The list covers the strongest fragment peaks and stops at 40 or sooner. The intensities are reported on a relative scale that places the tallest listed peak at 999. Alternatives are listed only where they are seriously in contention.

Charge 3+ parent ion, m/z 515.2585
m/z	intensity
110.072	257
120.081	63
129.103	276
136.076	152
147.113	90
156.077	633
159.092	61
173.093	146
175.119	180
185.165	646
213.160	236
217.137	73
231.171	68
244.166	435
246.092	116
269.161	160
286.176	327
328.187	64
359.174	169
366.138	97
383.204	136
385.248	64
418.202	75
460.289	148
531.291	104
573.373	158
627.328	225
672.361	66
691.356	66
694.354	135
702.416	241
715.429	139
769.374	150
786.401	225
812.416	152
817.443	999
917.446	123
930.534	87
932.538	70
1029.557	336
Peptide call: KTALEENMLMNLH (0.99)
Mods: none
Elemental formula: C65H110N18O21S2
Error: +0.2 ppm
Intensity explained: 31%
Bonds covered: 6 of 12
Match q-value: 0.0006
Source protein: MPN domain-containing protein (SMACR_01502, A0A8S8ZL55)
Residues: 210-222
Species: Sordaria macrospora
Observed mass: 1542.754 Da
Peptide ends: one end was not made by the enzyme
Order not fixed by the main ion series: K1-E6, L9-M10
Marked peaks:
ion	m/z
immonium H	110.072
y1	156.077
y2	269.161
internal TAL	286.176
internal NML	359.174
y3	383.204
y5	627.328
b6	672.361
b7-NH3	769.374
b7	786.401
b8	917.446

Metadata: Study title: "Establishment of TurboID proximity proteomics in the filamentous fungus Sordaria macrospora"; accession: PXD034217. The sample analysed here came from Sordaria macrospora. The sample: material: mycelium; medium: Sordaria Westergaard's medium with 50 nM biotin and 40 mg/L arginine; time: 4 days growth; treatment: biotin boost 10 µM, 30 min; extract: biotin affinity purification (Strep-Tactin). Proteolysis: trypsin. Spectrometer: Q Exactive HF. Fragment m/z values are singly charged equivalents where a charge could be assigned, and as recorded otherwise.